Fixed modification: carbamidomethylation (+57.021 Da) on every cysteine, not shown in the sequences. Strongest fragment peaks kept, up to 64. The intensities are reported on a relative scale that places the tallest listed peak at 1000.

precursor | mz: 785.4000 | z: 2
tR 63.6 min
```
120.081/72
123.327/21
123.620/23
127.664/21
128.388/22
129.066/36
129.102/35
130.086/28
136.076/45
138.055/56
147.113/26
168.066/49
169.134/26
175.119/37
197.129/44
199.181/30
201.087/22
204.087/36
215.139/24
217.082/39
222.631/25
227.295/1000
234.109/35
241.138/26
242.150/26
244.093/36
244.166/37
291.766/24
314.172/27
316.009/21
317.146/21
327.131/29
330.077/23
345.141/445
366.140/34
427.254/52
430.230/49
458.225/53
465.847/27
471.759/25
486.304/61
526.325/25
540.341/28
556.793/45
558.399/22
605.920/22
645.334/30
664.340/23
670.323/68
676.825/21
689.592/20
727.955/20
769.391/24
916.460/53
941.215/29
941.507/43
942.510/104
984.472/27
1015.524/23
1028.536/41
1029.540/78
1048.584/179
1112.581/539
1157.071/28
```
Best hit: TDQIPVFVTM[+15.9949]FQK (prob. 99%)
Molecular formula: C72H112N16O21S
Mass error: -3.4 ppm
Share of listed intensity explained: 41%
From protein: Transmembrane glycoprotein NMB (GPNMB, Q14956)
Precursor neutral mass: 1568.785 Da
Cleavage: one end was not made by the enzyme
Residues whose order the peaks leave open: T1-D2, T9-Q12
Assignments:
120.08 imm. F
129.10 y1-H2O
130.09 y1-NH3
147.11 y1
217.08 b2
317.15 a3
327.13 b3-H2O
345.14 b3
430.23 a4
458.23 b4
556.79 y9^2
670.32 y5
769.39 y6
916.46 y7
1015.52 y8
1048.58 y9-CH4SO
1112.58 y9

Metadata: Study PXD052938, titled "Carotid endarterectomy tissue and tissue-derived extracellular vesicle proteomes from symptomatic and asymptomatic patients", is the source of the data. Sample source (organism): Homo sapiens. The proteins were cleaved with trypsin. Which instrument and fragmentation? Orbitrap Exploris 480 and HCD.